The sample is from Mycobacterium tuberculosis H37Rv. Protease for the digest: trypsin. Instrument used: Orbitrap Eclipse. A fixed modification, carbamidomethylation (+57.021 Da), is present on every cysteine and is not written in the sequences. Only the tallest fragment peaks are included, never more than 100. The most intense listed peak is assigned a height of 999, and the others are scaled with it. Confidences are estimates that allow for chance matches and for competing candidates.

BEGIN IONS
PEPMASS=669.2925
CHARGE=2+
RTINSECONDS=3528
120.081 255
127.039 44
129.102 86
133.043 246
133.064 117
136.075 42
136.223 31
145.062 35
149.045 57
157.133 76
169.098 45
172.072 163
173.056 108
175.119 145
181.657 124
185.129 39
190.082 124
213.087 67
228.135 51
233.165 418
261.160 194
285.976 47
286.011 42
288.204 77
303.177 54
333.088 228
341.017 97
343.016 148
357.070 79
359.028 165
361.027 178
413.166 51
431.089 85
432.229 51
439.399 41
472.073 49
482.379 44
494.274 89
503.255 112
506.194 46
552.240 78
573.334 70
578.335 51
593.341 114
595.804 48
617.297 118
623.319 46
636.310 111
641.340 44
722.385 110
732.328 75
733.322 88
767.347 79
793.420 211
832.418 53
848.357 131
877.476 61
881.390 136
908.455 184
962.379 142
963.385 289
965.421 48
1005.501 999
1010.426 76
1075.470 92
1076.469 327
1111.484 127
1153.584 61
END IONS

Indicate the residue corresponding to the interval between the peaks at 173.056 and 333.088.
The gap equals 160.032 and corresponds to cysteine (C) with carbamidomethylation, which has a residue mass of 160.031.

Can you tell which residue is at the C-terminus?
R, arginine.

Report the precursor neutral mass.
1336.570 Da [(m/z − 1.00728) × 2].

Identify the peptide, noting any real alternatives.
DGCPDAEVTFAR (0.99)

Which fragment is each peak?
120.081 imm. F, 133.043 imm. C(cam), 145.062 a2, 173.056 b2, 175.119 y1, 333.088 b3, 413.166 int. PDAE, 494.274 y4, 503.255 y9 2+, 593.341 y5, 722.385 y6, 793.420 y7, 908.455 y8, 1005.501 y9